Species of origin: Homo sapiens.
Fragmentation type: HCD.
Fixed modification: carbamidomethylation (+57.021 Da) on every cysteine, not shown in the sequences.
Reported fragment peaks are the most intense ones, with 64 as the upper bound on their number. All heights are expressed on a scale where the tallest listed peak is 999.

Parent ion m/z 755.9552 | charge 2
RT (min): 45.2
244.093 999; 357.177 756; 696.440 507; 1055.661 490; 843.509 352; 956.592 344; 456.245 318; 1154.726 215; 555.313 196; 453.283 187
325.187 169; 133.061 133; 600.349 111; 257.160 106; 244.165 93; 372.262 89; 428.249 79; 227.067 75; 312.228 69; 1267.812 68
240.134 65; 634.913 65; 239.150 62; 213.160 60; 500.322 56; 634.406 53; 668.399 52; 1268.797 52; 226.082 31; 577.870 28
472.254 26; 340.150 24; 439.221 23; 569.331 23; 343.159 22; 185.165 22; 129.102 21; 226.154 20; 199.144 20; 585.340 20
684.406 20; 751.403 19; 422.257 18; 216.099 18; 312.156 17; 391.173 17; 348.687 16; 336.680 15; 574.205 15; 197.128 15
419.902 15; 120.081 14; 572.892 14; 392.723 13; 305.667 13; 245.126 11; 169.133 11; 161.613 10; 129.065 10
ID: DQLVVLFPVQKPK (confidence 99%)
Modified residues: none; Elemental formula: C72H119N17O18; Precursor error: +2.6 ppm; Share of listed intensity explained: 89%; Bond coverage: 9 of 12; Protein match: Proline-rich acidic protein 1 (PRAP1, Q96NZ9); Location: 57-69; Order not shown by the fragments: D1-Q2, P8-V9, P12-K13
Peak annotations: imm F 120.081, y1-H2O 129.102, PV-CO internal 169.133, LV-CO internal 185.165, PV internal 197.128, VV internal 199.144, LV internal 213.160, a2 216.099, b2-H2O 226.082, y2-H2O 226.154, b2-NH3 227.067, b2 244.093, y2 244.165, FP internal 245.126, QK internal 257.160, LVV internal 312.228, PVQ internal 325.187, b3-NH3 340.150, b3 357.177, y3 372.262, y7++ 422.257, a4 428.249, b4-NH3 439.221, PVQK internal 453.283, b4 456.245, FPVQ internal 472.254, y4 500.322, b5 555.313, y10++ 577.870, y11++ 634.406, y11++ isotope 634.913, b6 668.399, y6 696.440, y7 843.509, y8 956.592, y9 1055.661, y10 1154.726, y11 1267.812